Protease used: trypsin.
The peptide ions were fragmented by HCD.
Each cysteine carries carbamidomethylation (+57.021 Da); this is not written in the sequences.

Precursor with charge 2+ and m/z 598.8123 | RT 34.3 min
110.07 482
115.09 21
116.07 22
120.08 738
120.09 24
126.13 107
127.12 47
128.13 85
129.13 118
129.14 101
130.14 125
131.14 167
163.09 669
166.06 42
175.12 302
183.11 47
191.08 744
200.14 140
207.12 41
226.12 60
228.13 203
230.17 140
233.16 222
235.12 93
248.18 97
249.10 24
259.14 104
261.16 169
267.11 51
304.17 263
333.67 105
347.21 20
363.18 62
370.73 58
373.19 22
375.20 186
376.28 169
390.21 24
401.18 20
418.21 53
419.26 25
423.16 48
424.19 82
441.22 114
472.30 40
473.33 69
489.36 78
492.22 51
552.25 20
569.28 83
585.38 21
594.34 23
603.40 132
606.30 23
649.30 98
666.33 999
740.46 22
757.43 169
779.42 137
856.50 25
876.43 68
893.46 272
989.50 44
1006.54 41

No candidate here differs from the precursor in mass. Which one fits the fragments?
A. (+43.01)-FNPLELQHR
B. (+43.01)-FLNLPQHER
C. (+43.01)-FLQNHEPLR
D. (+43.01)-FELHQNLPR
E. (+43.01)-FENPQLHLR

B, peptide (+43.01)-FLNLPQHER. Matched b and y ion counts: 3 for A, 12 for B, 5 for C, 3 for D and 3 for E.

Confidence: 99%
Interpreted peaks: [(110.07, "imm(H)"), (120.08, "imm(F)"), (163.09, "a1"), (175.12, "y1"), (191.08, "b1"), (200.14, "internal LN-28"), (226.12, "internal PQ"), (228.13, "internal LN"), (249.10, "internal HE-18"), (267.11, "internal HE"), (304.17, "b2"), (333.67, "y5^2"), (363.18, "internal PQH"), (390.21, "y6^2"), (401.18, "b3-17"), (418.21, "b3"), (424.19, "y3-17"), (441.22, "y3"), (492.22, "internal PQHE"), (552.25, "y4-17"), (569.28, "y4"), (649.30, "y5-17"), (666.33, "y5"), (779.42, "y6"), (876.43, "b7-17"), (893.46, "b7"), (1006.54, "y8")]